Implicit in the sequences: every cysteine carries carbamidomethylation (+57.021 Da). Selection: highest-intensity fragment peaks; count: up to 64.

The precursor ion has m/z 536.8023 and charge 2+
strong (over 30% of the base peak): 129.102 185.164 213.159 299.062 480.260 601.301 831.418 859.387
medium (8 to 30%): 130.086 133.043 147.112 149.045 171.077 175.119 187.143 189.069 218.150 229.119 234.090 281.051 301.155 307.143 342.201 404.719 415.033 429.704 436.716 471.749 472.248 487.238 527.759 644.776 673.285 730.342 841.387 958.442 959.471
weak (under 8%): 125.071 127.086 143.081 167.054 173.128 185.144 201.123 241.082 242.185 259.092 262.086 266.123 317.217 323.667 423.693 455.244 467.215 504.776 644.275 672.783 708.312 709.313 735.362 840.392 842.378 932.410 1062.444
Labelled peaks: 147.112 is y1, 218.150 is y2, 317.217 is y3, 831.418 is y8, 480.260 is y9^2, 242.185 is b2, 129.102 is y1-18, 130.086 is y1-17, 201.123 is y2-17, 471.749 is y9-17^2
Best match: IKDDNGLVAK - 99%
Modified residues: none; Precursor error: -2.2 ppm; Bonds covered: 5 of 9; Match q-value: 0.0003; Precursor neutral mass: 1071.590 Da; Residues the ladder does not order: D3-L7
Likely interfering peptide: IVEEPQSNR [z=2] - 175.119 is y1, 213.159 is b2, 342.201 is b3, 601.301 is y5, 730.342 is y6, 859.387 is y7

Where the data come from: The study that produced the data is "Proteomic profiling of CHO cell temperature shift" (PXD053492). Material from Cricetulus griseus was analysed. The sample: strain: CHO-K1 (monoclonal antibody producing); material: cells; medium: SFM-II; treatment: 37 °C (no shift). The digest was prepared with trypsin. Measured on Orbitrap Eclipse (HCD).